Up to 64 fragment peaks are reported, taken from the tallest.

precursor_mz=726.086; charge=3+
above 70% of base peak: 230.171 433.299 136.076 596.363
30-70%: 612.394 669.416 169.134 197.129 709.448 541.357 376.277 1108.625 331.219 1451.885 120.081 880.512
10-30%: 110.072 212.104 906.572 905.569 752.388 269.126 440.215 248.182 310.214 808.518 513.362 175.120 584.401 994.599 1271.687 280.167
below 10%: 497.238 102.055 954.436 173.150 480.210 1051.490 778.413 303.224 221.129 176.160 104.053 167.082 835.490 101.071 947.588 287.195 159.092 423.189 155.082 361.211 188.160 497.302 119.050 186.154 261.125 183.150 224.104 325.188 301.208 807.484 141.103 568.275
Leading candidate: [+229.1629]-TPLAGPNIDYPVLYGK[+229.1629] (almost certain, 99%)
Molecular formula: C97[13C]8H164N20[15N]2O27; Backbone bonds with an ion: 12 of 15; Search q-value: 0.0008; Protein's organism: Homo sapiens; Observed mass: 2175.236 Da; Order not shown by the fragments: P2-L3, P6-N7, I8-D9
Marked peaks: 136.076 (imm Y); 155.082 (int(GP)); 169.134 (int(PV-28)); 197.129 (int(PV)); 212.104 (int(PN)); 230.171 (whole tag); 261.125 (int(YP)); 269.126 (int(GPN)); 303.224 (a1); 310.214 (int(PVL)); 325.188 (int(PNI)); 331.219 (b1); 376.277 (y1); 433.299 (y2); 440.215 (int(PNID)); 513.362 (a3); 541.357 (b3); 584.401 (a4); 596.363 (y3); 612.394 (b4); 669.416 (b5); 709.448 (y4); 808.518 (y5); 880.512 (b7); 905.569 (y6); 1108.625 (b9); 1271.687 (b10)

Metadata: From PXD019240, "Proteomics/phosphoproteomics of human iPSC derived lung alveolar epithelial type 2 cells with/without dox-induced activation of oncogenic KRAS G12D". The biological material was derived from Homo sapiens. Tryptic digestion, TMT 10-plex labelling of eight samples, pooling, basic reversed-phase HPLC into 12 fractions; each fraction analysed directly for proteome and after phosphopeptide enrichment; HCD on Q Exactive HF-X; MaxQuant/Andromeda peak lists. Recorded for this sample: strain: iPSC line with NKX2-1 GFP and SFTPC tdTomato reporters; material: iPSC-derived alveolar epithelial type 2 cells; genotype: doxycycline-inducible KRAS G12D in AAVS1; extract: whole proteome; tmt mix: doxycycline vs vehicle. The protein sample was treated with trypsin for digestion. Measured on Q Exactive HF-X. Charge deconvolution was applied to those fragments whose charge was readable.